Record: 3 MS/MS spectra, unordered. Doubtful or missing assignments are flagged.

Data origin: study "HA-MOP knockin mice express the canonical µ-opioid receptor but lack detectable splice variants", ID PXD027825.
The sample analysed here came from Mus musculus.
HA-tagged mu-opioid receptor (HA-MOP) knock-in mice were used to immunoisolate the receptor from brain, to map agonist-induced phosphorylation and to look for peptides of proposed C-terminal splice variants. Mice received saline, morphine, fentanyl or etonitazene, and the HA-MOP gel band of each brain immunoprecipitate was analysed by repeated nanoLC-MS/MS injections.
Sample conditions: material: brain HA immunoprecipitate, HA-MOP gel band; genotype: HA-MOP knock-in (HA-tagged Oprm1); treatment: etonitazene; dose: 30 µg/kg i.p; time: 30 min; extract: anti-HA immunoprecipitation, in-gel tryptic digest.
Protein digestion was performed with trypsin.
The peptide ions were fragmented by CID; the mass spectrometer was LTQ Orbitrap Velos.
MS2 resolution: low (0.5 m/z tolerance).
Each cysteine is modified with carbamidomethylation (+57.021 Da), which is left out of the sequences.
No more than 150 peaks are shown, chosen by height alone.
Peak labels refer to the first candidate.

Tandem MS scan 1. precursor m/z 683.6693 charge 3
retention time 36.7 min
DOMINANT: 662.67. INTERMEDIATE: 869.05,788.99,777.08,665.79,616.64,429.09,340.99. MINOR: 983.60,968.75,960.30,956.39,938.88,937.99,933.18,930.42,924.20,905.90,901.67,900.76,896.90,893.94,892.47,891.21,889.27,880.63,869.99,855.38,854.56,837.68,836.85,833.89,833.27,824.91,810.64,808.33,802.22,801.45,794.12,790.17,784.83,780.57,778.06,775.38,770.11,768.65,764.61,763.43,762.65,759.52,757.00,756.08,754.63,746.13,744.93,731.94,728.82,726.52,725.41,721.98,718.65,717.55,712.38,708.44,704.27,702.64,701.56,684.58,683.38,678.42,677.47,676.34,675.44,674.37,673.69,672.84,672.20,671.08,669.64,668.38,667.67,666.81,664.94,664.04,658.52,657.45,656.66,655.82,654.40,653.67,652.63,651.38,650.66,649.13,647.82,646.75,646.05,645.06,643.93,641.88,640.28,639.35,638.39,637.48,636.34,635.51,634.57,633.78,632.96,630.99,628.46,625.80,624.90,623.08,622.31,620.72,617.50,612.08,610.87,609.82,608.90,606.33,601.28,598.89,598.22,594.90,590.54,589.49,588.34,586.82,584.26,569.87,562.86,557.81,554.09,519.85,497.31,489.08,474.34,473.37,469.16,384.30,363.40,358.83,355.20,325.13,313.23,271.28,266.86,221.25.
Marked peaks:
- y4, 473.37
- y4+i, 474.34
- y15^3, 622.31
- b11^2, 662.67
- y6, 725.41
- y6+i, 726.52
- b7, 763.43
- y12^2, 777.08
- b13^2, 788.99
- y14^2, 869.05
Best candidate: LAQALHEM[Oxidation]REQ[Deamidated]HDAQVR
ID confidence: 0.98
Modifications: oxidation on M8 and deamidation on Q11
Error: +0.1 ppm

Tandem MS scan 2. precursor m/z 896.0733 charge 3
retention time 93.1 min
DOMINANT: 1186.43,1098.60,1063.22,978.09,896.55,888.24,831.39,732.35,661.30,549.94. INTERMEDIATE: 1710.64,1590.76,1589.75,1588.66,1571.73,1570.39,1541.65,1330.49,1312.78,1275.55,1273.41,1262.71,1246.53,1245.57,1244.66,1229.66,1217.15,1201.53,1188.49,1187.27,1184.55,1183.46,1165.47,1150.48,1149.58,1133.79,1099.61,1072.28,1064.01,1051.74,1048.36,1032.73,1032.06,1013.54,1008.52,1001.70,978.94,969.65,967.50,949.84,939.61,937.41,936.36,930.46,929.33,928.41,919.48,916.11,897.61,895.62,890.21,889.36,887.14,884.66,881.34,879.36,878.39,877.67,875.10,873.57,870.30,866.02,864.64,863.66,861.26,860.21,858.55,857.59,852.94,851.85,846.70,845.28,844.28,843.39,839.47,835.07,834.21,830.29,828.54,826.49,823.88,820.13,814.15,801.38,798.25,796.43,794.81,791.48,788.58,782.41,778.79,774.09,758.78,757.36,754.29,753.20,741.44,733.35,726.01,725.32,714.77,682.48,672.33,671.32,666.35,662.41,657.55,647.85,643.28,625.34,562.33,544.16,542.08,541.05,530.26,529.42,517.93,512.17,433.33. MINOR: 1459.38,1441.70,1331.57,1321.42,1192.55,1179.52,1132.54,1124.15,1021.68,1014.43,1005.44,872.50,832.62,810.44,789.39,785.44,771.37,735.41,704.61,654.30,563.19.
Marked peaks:
- y3, 433.33
- y10^2, 549.94
- y4, 562.33
- y4+i, 563.19
- y5-H2O or a6, 643.28
- y5, 661.30
- y5+i, 662.41
- b6, 671.32
- y6, 732.35
- y6+i, 733.35
- b13^2, 794.81
- y7, 831.39
- b14^2, 843.39
- b16^2, 928.41
- b17^2, 978.09
- y17^2, 1008.52
- b18^2, 1013.54
- b19^2, 1063.22
- y10, 1098.60
- y10+i, 1099.61
- y20^2, 1186.43
- b10, 1201.53
- b11, 1330.49
- b11+i, 1331.57
- b13, 1588.66
- b13+i, 1589.75
Best candidate: TTIPEEEEE[Methyl]EEEEPIGVAVEEER
ID confidence: 0.45
Lower-ranked matches: TTIPEEEEEE[Methyl]EEEPIGVAVEEER, 0.25
Positional isomers that this scan does not fully resolve.

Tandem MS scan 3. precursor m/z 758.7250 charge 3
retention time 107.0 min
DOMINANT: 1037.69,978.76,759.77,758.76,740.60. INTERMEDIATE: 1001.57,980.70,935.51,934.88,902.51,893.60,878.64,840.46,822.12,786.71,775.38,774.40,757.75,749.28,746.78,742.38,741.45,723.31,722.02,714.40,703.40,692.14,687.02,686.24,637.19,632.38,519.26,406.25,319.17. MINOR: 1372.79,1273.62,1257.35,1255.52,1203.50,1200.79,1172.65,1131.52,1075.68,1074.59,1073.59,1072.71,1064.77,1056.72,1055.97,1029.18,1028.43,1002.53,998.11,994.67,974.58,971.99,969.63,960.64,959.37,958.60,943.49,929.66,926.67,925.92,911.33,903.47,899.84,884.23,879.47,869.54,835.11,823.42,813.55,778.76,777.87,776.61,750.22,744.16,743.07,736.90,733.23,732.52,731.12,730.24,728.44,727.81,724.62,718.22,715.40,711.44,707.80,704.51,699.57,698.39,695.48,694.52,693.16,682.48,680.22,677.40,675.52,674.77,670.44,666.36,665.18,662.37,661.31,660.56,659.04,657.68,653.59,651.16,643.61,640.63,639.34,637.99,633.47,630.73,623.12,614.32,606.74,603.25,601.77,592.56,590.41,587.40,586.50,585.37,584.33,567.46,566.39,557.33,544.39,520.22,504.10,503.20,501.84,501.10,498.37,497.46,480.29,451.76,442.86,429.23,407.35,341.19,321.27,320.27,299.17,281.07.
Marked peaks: nothing assigned
Best candidate: not identified